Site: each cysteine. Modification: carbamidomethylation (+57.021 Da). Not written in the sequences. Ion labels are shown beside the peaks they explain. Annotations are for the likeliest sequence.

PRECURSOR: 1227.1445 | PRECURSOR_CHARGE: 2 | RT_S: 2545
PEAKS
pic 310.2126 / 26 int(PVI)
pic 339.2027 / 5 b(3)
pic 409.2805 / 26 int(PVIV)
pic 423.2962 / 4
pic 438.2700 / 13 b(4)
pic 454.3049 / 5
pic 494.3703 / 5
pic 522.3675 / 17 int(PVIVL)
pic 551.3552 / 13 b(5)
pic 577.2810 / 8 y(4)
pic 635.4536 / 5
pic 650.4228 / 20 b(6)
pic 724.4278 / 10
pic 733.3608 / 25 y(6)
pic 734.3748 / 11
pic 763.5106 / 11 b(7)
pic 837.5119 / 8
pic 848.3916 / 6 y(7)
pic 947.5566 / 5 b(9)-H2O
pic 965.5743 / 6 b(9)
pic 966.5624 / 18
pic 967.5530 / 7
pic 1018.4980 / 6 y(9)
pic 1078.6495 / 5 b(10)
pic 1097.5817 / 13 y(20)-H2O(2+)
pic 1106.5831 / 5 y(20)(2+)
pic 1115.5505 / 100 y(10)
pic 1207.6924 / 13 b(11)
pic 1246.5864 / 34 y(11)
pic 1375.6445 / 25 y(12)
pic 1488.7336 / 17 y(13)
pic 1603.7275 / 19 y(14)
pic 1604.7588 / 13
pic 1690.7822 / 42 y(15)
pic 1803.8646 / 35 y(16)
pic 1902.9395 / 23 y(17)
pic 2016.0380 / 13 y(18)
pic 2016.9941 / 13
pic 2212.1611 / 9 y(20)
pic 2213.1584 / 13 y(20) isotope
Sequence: LQPVIVLSDLEMPGLDGVELCR
Confidence: 99%
Alternatives: none close
Modified residues: only the fixed ones | Elemental formula: C107H181N27O34S2 | Calculated mass: 2452.2706 Da | Mass error: +1.6 ppm | Matched intensity: 85% | Backbone bonds with an ion: 15 of 21 | Taxon: Myxococcus xanthus | Observed mass: 2452.274 Da

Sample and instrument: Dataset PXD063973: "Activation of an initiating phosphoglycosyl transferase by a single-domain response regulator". organism=Myxococcus xanthus DK 1622. The digest was prepared with trypsin. These are HCD spectra acquired on Orbitrap Exploris 480.